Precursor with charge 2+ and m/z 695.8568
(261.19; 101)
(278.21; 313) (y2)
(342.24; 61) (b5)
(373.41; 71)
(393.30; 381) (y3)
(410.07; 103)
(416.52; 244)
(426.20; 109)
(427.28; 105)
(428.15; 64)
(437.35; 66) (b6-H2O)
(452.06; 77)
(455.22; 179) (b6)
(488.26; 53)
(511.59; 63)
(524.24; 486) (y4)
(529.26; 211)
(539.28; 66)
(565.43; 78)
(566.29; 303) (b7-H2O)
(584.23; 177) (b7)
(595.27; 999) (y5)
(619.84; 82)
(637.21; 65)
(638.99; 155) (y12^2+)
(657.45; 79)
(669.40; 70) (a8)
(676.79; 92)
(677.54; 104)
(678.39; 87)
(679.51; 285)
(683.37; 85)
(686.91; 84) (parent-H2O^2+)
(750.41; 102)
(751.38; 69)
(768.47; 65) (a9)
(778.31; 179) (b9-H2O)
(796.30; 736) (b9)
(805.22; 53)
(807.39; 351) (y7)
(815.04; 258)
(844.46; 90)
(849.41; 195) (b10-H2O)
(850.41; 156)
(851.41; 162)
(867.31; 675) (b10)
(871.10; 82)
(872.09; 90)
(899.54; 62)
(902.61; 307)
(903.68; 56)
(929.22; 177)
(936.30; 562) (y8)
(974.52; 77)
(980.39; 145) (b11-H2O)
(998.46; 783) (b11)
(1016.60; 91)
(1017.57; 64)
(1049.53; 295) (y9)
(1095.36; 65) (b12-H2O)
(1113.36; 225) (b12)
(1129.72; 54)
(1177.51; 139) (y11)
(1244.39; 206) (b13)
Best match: GGVGALELVAMDMK (firm)
Mods: none
Molecular formula: C59H103N15O19S2
Precursor error: -0.4 ppm
Bond coverage: 10 of 13
Neutral mass: 1389.699 Da

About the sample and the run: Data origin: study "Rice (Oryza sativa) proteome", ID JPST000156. Sample source (organism): Oryza sativa. The sample: material: undifferentiated cultured cells; extract: tryptic digest. Cleavage enzyme: trypsin. Spectra were acquired on LTQ Orbitrap. The fragment scans are low resolution (about ±0.5 m/z).